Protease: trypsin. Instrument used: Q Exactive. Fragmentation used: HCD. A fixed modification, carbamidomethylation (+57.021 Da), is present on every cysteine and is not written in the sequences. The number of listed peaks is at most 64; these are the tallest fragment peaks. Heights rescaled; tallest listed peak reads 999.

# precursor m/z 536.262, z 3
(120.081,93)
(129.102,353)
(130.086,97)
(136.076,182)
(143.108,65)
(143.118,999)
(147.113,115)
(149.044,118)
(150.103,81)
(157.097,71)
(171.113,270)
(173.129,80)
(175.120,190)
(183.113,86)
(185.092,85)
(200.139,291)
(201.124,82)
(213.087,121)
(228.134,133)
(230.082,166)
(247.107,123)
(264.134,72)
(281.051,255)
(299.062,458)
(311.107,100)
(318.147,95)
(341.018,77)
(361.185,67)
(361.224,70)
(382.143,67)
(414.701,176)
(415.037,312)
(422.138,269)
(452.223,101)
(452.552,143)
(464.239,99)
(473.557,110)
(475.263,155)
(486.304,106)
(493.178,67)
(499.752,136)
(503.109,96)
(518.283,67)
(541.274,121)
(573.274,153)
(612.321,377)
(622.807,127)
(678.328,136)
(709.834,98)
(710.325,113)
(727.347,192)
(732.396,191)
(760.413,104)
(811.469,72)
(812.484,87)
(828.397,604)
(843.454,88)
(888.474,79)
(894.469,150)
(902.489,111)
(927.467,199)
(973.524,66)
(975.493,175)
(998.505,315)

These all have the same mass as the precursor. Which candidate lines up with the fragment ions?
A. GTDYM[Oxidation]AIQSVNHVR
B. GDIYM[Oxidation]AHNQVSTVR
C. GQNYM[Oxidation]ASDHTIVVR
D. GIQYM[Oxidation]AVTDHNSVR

Option D, GIQYM[Oxidation]AVTDHNSVR.

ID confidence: 0.99
Peak labels: imm(Y) (136.08); a2 (143.12); b2 (171.11); int VT-CO (173.13); y1 (175.12); int VT-H2O (183.11); int VT (201.12); int YM[Oxidation] (311.11); int M[Oxidation]AV (318.15); y3 (361.22); int YM[Oxidation]A (382.14); y7^2 (414.70); y8^2 (464.24); y4 (475.26); y9^2 (499.75); y10-CH4SO^2 (541.27); y10^2 (573.27); y5 (612.32); y12-H2O^2 (709.83); y6-NH3 (710.33); y6 (727.35); y7 (828.40); y8 (927.47); y9 (998.51)